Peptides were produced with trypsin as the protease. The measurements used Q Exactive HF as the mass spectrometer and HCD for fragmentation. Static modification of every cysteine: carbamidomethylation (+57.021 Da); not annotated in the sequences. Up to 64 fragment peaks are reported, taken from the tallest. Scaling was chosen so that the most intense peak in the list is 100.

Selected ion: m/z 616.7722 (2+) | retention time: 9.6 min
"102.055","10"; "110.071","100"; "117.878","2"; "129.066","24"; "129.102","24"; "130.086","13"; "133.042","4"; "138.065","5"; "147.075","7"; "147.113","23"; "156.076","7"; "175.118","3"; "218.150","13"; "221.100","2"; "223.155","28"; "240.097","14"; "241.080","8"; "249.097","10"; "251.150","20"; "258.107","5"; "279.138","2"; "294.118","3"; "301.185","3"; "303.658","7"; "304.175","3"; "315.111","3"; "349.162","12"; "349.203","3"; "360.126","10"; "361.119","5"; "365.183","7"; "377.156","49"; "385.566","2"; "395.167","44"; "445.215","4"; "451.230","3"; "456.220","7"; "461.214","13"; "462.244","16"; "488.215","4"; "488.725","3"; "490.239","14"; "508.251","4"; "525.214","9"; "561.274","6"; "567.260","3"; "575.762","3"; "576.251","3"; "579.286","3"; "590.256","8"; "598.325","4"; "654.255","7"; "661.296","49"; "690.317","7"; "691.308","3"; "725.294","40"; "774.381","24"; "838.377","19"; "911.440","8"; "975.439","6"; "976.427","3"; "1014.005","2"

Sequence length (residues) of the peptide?
The peptide is 10 residues long.

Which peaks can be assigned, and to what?
147.113 -> y(1) +K; 218.150 -> y(2) +A; 365.183 -> y(3) +M(+15.99); 525.214 -> y(4) +C; 654.255 -> y(5) +E; 725.294 -> y(6) +A; 838.377 -> y(7) +I; 975.439 -> y(8) +H; 258.107 -> b(2) +EQ; 395.167 -> b(3) +H; 508.251 -> b(4) +I; 579.286 -> b(5) +A; 129.102 -> y(1)-18; 130.086 -> y(1)-17; 301.185 -> y(3)-64; 461.214 -> y(4)-64; 590.256 -> y(5)-64; 661.296 -> y(6)-64; 774.381 -> y(7)-64; 911.440 -> y(8)-64; 240.097 -> b(2)-18; 241.080 -> b(2)-17; 377.156 -> b(3)-18; 490.239 -> b(4)-18; 561.274 -> b(5)-18; 690.317 -> b(6)-18; 691.308 -> b(6)-17; 102.055 -> a(1); 223.155 -> HI-28 internal; 251.150 -> HI internal; 361.119 -> AEC internal; 451.230 -> HIAE internal; 110.071 -> H immonium; 133.042 -> C(cam) immonium

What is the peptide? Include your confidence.
EQHIAECM(+15.99)AK
Reliability: 99%